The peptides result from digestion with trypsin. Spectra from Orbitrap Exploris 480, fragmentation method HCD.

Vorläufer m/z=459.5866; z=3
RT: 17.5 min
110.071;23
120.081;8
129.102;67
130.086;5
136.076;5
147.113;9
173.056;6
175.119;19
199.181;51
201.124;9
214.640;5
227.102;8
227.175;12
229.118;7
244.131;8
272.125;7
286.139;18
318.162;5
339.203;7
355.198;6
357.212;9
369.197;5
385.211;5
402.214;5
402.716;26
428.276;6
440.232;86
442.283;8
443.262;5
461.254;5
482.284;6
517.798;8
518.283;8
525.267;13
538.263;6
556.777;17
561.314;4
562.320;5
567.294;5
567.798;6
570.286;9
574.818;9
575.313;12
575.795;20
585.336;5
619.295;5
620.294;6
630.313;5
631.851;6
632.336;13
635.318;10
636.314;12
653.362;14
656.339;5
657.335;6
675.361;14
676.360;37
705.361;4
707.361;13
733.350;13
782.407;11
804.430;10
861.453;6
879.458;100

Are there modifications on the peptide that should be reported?
Nope.

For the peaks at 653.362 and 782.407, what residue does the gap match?
The match is glutamate (E): gap 129.045, residue mass 129.043.

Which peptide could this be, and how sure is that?
LLDGVPEKSGAYK
ID confidence: 0.99
Alternative assignments: none in contention

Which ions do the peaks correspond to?
y1-18 = 129.102 | y1-17 = 130.086 | Y immonium = 136.076 | y1 = 147.113 | int. DG = 173.056 | a2 = 199.181 | int. LD-28 = 201.124 | int. PE = 227.102 | b2 = 227.175 | int. LD = 229.118 | int. DGV = 272.125 | int. LDG = 286.139 | int. PEK = 355.198 | int. LDGV = 385.211 | y8(2+) = 440.232 | b9-18(2+) = 461.254 | y10(2+) = 518.283 | y5 = 525.267 | int. PEKSGA = 570.286 | y11(2+) = 575.795 | y12(2+) = 632.336 | y6 = 653.362 | y7 = 782.407 | y8-18 = 861.453 | y8 = 879.458

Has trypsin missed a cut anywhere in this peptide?
Yes: after K8 (1 in all).

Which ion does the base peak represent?
The annotation at m/z 879.458 is y8, which stands for the last 8 residues (PEKSGAYK), charge 1+.